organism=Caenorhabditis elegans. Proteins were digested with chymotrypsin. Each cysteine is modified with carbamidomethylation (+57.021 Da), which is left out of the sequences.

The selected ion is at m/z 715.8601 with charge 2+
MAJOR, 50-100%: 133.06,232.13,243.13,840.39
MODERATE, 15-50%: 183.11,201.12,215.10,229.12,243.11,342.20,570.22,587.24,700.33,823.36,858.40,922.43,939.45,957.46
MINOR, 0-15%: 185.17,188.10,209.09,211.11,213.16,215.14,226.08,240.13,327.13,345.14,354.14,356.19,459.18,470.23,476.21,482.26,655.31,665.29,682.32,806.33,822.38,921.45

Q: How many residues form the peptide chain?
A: It has 13 residues.

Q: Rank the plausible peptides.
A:
#1 NTENQLGTVIEVN: very strong, 99%

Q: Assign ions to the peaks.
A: 133.06 y1; 232.13 y2; 840.39 b8-18; 243.13 IE internal; 939.45 b9-18; 587.24 b5; 201.12 TV internal; 700.33 b6; 570.22 b5-17; 229.12 EV internal; 342.20 VIE internal; 243.11 NQ internal; 957.46 b9; 858.40 b8; 215.10 y2-17; 183.11 TV-18 internal; 185.17 VI-28 internal; 188.10 a2; 215.14 IE-28 internal; 213.16 VI internal; 682.32 b6-18; 345.14 b3; 356.19 NQL internal; 327.13 b3-18; 459.18 b4; 211.11 EV-18 internal